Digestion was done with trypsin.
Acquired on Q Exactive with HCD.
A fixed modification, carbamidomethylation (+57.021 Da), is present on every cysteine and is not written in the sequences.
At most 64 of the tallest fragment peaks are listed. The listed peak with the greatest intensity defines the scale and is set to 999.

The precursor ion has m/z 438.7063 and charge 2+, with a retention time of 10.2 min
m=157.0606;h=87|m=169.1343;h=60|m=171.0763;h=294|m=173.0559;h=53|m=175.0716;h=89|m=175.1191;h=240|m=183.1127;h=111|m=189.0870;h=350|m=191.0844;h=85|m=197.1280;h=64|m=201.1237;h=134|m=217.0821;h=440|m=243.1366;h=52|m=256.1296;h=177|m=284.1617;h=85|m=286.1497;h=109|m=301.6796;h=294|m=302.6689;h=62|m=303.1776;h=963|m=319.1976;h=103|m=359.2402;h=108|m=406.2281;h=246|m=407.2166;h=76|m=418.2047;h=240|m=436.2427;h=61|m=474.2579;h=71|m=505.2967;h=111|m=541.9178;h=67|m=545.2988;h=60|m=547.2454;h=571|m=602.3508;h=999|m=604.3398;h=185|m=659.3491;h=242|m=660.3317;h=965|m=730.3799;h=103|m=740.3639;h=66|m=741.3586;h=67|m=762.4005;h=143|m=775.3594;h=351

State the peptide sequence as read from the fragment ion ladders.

The 2+ precursor at m/z 438.7063 corresponds to a neutral mass of 875.398 Da.

Series: y; read from: C-terminus; start: water plus a proton (19.018):
y1 175.1191: +156.1013 = R
y2 303.1776: +128.0585 = Q
y3 418.2047: +115.0271 = D
y4 547.2454: +129.0407 = E
y5 660.3317: +113.0863 = L/I
y6 775.3594: +115.0277 = D
Difference between MH+ and the last y ion: 101.05 = T

This spectrum was matched to TDLEDQR, which has a computed mass of 875.398 Da. The steps do not tell L from I, so the letters chosen there are not shown by the ladders.

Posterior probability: 99%
Ion assignments:
- 175.12: y1
- 303.18: y2
- 418.20: y3
- 547.25: y4
- 660.33: y5
- 775.36: y6
- 217.08: b2
- 286.15: y2-NH3
- 189.09: a2
Further peaks fit a co-eluting peptide: SSVPVSTAK (2+, m/z 438.25): b2 175.07, y3 319.20, y4 406.23, y5 505.30, y6 602.35